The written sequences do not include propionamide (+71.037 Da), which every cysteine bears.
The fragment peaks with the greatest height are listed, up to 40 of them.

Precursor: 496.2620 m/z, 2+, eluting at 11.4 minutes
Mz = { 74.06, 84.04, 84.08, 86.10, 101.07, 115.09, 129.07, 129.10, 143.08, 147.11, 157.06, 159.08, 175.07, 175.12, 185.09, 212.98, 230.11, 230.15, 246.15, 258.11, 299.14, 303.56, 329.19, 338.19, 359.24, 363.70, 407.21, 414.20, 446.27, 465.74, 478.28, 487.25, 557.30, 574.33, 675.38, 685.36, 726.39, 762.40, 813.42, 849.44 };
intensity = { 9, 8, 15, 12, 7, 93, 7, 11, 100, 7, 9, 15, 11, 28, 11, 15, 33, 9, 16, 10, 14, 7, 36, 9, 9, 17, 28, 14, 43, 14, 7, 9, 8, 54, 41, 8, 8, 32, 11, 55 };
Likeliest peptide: AASSTQSLAR (99%)
Elemental formula: C39H70N14O16
Calculated monoisotopic mass: 990.5094 Da
Error: +0.0 ppm
Bonds covered: 8 of 9
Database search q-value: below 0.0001
Measured neutral mass: 990.509 Da
Order not shown by the fragments: none
Annotation: 74.06 = T immonium, 84.04 = Q-NH3 immonium, 86.10 = L/I immonium, 101.07 = Q immonium, 115.09 = a(2), 143.08 = b(2), 157.06 = int SS-H2O, 159.08 = int AS, 175.07 = int SS, 175.12 = y(1), 230.11 = b(3), 246.15 = y(2), 299.14 = b(4)-H2O, 329.19 = y(6)-H2O 2+, 338.19 = y(6) 2+, 359.24 = y(3), 446.27 = y(4), 487.25 = precursor-H2O 2+, 557.30 = y(5)-NH3, 574.33 = y(5), 675.38 = y(6), 762.40 = y(7), 849.44 = y(8)

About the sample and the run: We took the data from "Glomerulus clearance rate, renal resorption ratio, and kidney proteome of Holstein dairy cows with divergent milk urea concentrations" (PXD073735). The origin of the sample is Bos taurus. Conditions of this sample: strain: German Holstein; material: kidney cortex and medulla; medium: total mixed ration, 15% crude protein. Proteolysis: trypsin. Spectra from Q Exactive HF.